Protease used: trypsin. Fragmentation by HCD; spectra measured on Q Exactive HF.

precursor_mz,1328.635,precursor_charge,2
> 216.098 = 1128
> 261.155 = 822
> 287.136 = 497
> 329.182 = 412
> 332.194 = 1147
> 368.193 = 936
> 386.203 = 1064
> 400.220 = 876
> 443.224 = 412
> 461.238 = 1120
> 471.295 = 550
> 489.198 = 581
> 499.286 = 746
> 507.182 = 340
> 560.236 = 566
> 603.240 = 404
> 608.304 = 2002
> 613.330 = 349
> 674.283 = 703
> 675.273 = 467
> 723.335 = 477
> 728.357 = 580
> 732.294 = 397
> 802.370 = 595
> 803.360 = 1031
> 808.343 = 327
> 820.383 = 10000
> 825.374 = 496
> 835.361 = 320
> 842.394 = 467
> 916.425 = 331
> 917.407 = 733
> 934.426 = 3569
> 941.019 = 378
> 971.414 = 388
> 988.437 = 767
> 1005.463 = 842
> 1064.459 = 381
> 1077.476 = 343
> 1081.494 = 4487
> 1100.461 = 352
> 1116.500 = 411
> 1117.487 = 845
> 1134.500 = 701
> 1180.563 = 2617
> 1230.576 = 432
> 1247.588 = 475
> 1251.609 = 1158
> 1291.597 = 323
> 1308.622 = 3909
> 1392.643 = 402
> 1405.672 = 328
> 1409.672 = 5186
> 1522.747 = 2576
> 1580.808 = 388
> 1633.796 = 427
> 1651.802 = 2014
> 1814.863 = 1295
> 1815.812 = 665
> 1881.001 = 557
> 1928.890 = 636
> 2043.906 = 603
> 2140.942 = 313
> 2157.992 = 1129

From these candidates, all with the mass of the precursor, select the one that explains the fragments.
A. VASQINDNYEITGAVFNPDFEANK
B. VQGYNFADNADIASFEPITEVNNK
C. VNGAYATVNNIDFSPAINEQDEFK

A, which is VASQINDNYEITGAVFNPDFEANK.

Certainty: 99%
Labelled peaks: {"820.383": "y7", "1409.672": "y13", "1081.494": "y9", "1308.622": "y12", "934.426": "y8", "1180.563": "y10", "1522.747": "y14", "1651.802": "y15", "608.304": "y5", "1814.863": "y16", "1251.609": "y11", "332.194": "y3", "2157.992": "y19", "216.098": "SQ internal", "461.238": "y4", "386.203": "b4", "803.360": "y7-17", "368.193": "b4-18", "400.220": "ASQI internal", "1117.487": "b10-17", "1005.463": "b9", "261.155": "y2", "988.437": "b9-17", "499.286": "b5", "917.407": "y8-17", "674.283": "PDFEAN internal", "1134.500": "b10", "1928.890": "y17", "2043.906": "y18", "802.370": "y7-18", "489.198": "PDFE internal", "728.357": "b7", "560.236": "PDFEA internal", "471.295": "a5", "287.136": "ASQ internal", "825.374": "b8-17", "723.335": "y6", "1247.588": "b11", "842.394": "b8", "1230.576": "b11-17", "1633.796": "y15-18", "443.224": "y4-18", "329.182": "SQI internal", "1116.500": "b10-18", "1392.643": "y13-17", "1064.459": "y9-17", "613.330": "b6", "507.182": "NDNY internal", "916.425": "y8-18", "1405.672": "b13", "1291.597": "y12-17", "2140.942": "y19-17"}